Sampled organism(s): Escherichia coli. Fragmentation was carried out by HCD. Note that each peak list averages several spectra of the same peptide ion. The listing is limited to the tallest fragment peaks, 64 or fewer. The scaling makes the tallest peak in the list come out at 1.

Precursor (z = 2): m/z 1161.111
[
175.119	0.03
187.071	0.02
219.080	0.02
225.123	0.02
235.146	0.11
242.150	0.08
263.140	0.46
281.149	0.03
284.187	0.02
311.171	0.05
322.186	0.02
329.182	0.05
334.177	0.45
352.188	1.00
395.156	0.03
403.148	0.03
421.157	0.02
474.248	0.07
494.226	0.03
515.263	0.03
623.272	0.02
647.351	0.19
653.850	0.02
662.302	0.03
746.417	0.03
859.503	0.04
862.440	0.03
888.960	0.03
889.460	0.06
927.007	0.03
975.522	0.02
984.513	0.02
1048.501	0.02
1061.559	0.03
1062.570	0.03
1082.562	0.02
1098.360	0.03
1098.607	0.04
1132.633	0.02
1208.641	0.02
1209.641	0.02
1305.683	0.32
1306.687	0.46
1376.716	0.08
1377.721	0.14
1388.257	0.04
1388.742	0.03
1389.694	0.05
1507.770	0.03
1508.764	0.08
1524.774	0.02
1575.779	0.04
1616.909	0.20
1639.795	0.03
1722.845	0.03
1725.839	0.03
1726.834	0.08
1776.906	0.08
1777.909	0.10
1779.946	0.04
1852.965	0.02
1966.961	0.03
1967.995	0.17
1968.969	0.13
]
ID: VVRLQSMMAPFSDLVPEVFR
How sure: very strong
Mods: none; Monoisotopic mass: 2320.2072 Da; Share of listed intensity explained: 25%; Stretches of unproven order: V1-R3, L4-Q5, S6-M7, S12-D13, P16-V18
Fragment matches: y1 at 175.119, y2 at 322.186, y5 at 647.351, y6 at 746.417, y7 at 859.503, y9 at 1061.559, y9 M+1 at 1062.570, y10 at 1208.641, y10 M+1 at 1209.641, y11 at 1305.683, y11 M+1 at 1306.687, y12 at 1376.716, y13 at 1507.770, y15 at 1725.839, y17 at 1966.961